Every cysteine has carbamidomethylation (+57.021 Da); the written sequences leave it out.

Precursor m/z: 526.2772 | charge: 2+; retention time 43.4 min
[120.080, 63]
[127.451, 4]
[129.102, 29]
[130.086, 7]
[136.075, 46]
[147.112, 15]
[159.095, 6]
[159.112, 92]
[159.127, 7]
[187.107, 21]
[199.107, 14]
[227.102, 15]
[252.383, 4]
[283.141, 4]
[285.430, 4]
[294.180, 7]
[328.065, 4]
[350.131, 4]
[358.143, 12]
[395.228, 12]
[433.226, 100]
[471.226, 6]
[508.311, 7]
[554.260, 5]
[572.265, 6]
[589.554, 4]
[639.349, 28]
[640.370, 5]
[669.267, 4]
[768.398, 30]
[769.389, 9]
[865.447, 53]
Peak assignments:
y1 +K: 147.112
y2 +F: 294.180
y3 +T: 395.228
y4 +L: 508.311
y5 +M: 639.349
y6 +E: 768.398
y7 +P: 865.447
y7^2+: 433.226
b2 +SV: 187.107
y1-18: 129.102
y1-17: 130.086
a2: 159.112
int. PE-28: 199.107
int. PE: 227.102
int. PEM: 358.143
int. PEML: 471.226
Imm-F: 120.080
Peptide: SVPEMLTFK (prob. 0.99)
Modifications: none
Molecular formula: C48H78N10O14S
Theoretical neutral mass: 1050.5420 Da
Backbone bonds with an ion: 7 of 8
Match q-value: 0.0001
Protein match: TBC1 domain family member 23 (tbc-1, Q93534)
Residues: 591-599
Taxon: Caenorhabditis elegans

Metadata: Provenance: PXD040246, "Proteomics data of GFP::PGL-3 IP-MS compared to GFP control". Material from Caenorhabditis elegans was analysed. Protease: trypsin. Tandem mass spectra were obtained on Orbitrap Exploris 480 by means of HCD fragmentation.